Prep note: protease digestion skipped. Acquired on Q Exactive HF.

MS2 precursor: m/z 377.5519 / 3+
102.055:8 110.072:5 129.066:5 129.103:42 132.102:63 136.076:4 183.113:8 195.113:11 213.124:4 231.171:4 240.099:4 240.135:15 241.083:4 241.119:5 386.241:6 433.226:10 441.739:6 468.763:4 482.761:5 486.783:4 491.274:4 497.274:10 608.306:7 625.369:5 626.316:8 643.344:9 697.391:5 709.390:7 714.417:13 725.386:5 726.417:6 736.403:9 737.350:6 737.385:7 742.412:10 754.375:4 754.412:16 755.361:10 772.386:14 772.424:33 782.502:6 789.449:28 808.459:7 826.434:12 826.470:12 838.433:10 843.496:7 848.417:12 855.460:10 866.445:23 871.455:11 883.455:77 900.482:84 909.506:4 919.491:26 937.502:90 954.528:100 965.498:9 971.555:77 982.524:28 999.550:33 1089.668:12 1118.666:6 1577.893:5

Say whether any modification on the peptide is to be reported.
No, none to report.

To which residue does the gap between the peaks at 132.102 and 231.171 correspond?
The gap equals 99.069 and corresponds to valine (V), which has a residue mass of 99.068.

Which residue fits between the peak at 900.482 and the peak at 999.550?
The residue mass of valine (V) is 99.068, which matches the gap of 99.068.

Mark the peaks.
132.102,y1 +I
231.171,y2 +V
386.241,b3 +KEK
772.424,b6 +KEE
900.482,b7 +Q
999.550,b8 +V
240.135,b2-H2O
241.119,b2-NH3
625.369,b5-H2O
754.412,b6-H2O
883.455,b7-NH3
441.739,b7-H2O++
982.524,b8-NH3
491.274,b8-H2O++
971.555,a8
102.055,imm(E)

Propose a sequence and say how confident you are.
KEKKEEQVI
Confidence: 0.98
Other contenders: none in contention

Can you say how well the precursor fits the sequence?
Calculation gives m/z 377.5520, hence an error of -0.4 ppm.

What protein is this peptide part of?
Small ribosomal subunit protein uS11 (RPS14, P62263), residues 7 to 15.